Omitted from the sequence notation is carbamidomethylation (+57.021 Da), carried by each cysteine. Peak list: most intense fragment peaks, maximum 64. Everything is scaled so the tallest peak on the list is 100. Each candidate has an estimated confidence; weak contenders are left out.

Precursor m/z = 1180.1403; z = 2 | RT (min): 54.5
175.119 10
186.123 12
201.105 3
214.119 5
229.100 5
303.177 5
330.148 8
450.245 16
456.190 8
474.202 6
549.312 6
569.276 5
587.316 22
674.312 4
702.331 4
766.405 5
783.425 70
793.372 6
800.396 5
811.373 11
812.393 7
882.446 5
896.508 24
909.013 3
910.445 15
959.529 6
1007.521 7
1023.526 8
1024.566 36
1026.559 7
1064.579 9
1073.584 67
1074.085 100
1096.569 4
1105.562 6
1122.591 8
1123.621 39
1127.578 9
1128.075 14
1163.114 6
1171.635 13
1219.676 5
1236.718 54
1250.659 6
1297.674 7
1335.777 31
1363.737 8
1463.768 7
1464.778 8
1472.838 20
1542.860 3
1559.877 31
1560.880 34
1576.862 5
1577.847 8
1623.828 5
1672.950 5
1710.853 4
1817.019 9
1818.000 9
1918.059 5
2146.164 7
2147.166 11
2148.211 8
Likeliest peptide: NVPMTGSISHVLVQLPHVFQR
ID confidence: 0.99
Modified residues: none
Molecular formula: C106H171N31O28S
Theoretical neutral mass: 2358.2631 Da
Error: +1.3 ppm
Share of listed intensity explained: 76%
Cleavages seen: 16 of 20
Residues the ladder does not order: N1-V2, P3-M4, G6-S7, P16-H17
Peak labels:
y1	175.119
a2	186.123
internal PM-28	201.105
b2	214.119
internal PM	229.100
y2	303.177
internal PMT	330.148
y3	450.245
internal PMTGS	474.202
y4	549.312
y6-17	766.405
y6	783.425
b8	800.396
y7	896.508
y16(2+)	909.013
y17(2+)	959.529
y8	1024.566
y19-18(2+)	1064.579
y19(2+)	1073.584
y19(2+) 13C	1074.085
y9	1123.621
precursor-17(2+)	1171.635
y10-17	1219.676
y10	1236.718
y11	1335.777
b14	1463.768
b14 13C	1464.778
y12	1472.838
y13-17	1542.860
y13	1559.877
y13 13C	1560.880
b15	1576.862
y14	1672.950
y16	1817.019
y17	1918.059
y19	2146.164
y19 13C	2147.166

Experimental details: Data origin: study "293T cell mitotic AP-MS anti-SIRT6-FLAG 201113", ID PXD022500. The sample was obtained from Homo sapiens. The protease used was trypsin. Peptides were fragmented with HCD and the spectra were recorded on Q Exactive HF.